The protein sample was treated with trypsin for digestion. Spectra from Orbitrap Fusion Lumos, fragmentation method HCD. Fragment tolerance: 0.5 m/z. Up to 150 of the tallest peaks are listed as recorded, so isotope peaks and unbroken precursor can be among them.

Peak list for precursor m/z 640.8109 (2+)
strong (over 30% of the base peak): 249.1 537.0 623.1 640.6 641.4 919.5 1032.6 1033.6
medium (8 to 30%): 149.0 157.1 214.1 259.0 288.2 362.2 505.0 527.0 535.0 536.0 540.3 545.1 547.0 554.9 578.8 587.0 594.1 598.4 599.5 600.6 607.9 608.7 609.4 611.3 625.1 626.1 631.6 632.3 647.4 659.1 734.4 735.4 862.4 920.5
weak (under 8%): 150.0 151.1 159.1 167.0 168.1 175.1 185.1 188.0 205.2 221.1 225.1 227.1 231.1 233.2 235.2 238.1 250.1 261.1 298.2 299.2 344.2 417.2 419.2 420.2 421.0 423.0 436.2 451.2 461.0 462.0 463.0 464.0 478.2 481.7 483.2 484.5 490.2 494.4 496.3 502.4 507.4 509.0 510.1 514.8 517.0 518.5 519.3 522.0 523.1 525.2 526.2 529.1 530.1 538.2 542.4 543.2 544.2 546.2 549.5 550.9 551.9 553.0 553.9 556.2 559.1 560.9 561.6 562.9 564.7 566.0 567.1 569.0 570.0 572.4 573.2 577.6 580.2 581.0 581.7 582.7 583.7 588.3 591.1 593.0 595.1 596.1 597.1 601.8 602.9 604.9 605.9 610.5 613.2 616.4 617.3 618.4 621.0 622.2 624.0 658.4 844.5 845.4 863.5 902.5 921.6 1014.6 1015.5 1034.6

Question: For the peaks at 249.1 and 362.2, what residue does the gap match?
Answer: Gap 113.1: leucine or isoleucine (L/I), residue mass 113.1.

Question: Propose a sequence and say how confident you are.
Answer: TM(+15.99)LGQSTEEIR
Estimated probability: 0.99

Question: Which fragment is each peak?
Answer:
  1032.6 y9
  919.5 y8
  249.1 b2
  1033.6 y9 iso1
  734.4 y6
  920.5 y8 iso1
  862.4 y7
  288.2 y2
  362.2 b3
  647.4 y5
  157.1 y1-H2O
  863.5 y7 iso1
  175.1 y1
  417.2 y3
  419.2 b4
  616.4 b6-H2O
  902.5 y8-NH3
  845.4 y7-NH3
  344.2 b3-H2O
  231.1 b2-H2O
  221.1 a2
  1015.5 y9-NH3
  844.5 y7-H2O
  1014.6 y9-H2O

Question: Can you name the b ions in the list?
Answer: b2, b3 and b4.

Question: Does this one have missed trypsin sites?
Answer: No missed sites.

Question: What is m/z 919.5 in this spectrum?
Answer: m/z 919.5 corresponds to y8, i.e. the last 8 residues (GQSTEEIR), charge 1+.